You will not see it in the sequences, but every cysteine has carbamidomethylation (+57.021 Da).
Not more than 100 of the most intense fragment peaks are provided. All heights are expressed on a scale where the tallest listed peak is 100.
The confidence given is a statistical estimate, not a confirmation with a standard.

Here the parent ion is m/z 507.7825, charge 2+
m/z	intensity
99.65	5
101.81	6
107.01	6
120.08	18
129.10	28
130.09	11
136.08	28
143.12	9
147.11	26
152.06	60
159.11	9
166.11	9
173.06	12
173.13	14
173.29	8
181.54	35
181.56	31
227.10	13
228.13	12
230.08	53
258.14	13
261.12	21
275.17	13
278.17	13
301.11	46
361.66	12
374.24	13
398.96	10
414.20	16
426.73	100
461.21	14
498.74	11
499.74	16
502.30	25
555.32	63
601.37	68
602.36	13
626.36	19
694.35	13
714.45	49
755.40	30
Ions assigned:
| m/z | ion |
|---|---|
| 147.11 | y1+ +K |
| 275.17 | y2+ +Q |
| 374.24 | y3+ +V |
| 502.30 | y4+ +Q |
| 601.37 | y5+ +V |
| 714.45 | y6+ +L |
| 173.06 | b2+ +DG |
| 230.08 | b3+ +G |
| 301.11 | b4+ +A |
| 414.20 | b5+ +L |
| 129.10 | y1-H2O+ |
| 130.09 | y1-NH3+ |
| 258.14 | y2-NH3+ |
Rank 1: DGGALVQVQK
Conf.: 0.99
Modified residues: none | Formula: C43H75N13O15 | Calculated mass: 1013.5506 Da | Mass error: -0.1 ppm | Intensity explained: 38% | Backbone bonds with an ion: 8 of 9 | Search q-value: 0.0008 | Protein match: Fatty acid-binding protein, adipocyte (Fabp4, P04117) | Position in protein: 88-97 | Specificity: one end was not made by the enzyme | Order not shown by the fragments: D1-G2

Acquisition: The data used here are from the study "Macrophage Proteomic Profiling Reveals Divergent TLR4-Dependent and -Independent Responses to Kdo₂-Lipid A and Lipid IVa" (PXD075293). The sample was prepared from Mus musculus. The digesting enzyme was trypsin. These are HCD spectra acquired on LTQ Orbitrap Elite.